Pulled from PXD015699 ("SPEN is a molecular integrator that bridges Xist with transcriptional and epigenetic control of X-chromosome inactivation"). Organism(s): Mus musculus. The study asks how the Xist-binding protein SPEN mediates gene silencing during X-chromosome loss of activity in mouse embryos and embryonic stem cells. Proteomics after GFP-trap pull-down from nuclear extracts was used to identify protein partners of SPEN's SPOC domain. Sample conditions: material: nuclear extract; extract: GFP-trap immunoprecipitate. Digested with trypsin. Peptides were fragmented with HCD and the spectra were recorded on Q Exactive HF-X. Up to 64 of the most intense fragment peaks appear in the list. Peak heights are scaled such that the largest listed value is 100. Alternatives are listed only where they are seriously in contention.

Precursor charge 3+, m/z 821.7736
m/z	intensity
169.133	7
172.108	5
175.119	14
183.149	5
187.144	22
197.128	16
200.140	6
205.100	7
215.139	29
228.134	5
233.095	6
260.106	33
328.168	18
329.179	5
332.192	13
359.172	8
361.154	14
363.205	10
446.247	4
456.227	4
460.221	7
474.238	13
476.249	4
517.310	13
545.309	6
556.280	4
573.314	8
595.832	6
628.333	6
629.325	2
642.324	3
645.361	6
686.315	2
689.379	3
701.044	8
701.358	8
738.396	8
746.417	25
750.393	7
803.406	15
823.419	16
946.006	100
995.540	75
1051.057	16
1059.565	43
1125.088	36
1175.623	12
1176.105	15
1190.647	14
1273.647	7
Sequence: LTMQVSSLQREPFTVTQGKGQK (confidence 99%)
Calculated mass: 2462.2951 Da | Share of listed intensity explained: 83% | Cleavages seen: 11 of 21 | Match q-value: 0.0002 | From protein: Protein DEK (Dek, Q7TNV0) | Protein positions: 70-91 | Observed mass: 2462.299 Da | Residues the ladder does not order: S6-Q9, R10-E11, P12-V15, G18-K19, G20-K22
Peak assignments:
169.133	7	unknown
172.108	5	unknown
175.119	14	unknown
183.149	5	unknown
187.144	22	a2
197.128	16	b2-H2O
200.140	6	QV-CO internal
205.100	7	TM-CO internal
215.139	29	b2
228.134	5	QV internal
233.095	6	TM internal
260.106	33	MQ internal
328.168	18	b3-H2O
329.179	5	unknown
332.192	13	y3
359.172	8	MQV internal
361.154	14	TMQ internal
363.205	10	unknown
446.247	4	a4
456.227	4	b4-H2O
460.221	7	TMQV internal
474.238	13	b4
476.249	4	unknown
517.310	13	y5
545.309	6	a5
556.280	4	b5-NH3
573.314	8	b5
595.832	6	y11++
628.333	6	y6-NH3
629.325	2	unknown
642.324	3	b6-H2O
645.361	6	y6
686.315	2	unknown
689.379	3	unknown
701.044	8	unknown
701.358	8	unknown
738.396	8	y13++
746.417	25	y7
750.393	7	b13-H2O++
803.406	15	unknown
823.419	16	unknown
946.006	100	y17++
995.540	75	y18++
1051.057	16	y19-NH3++
1059.565	43	y19++
1125.088	36	y20++
1175.623	12	y21++
1176.105	15	unknown
1190.647	14	y11
1273.647	7	b11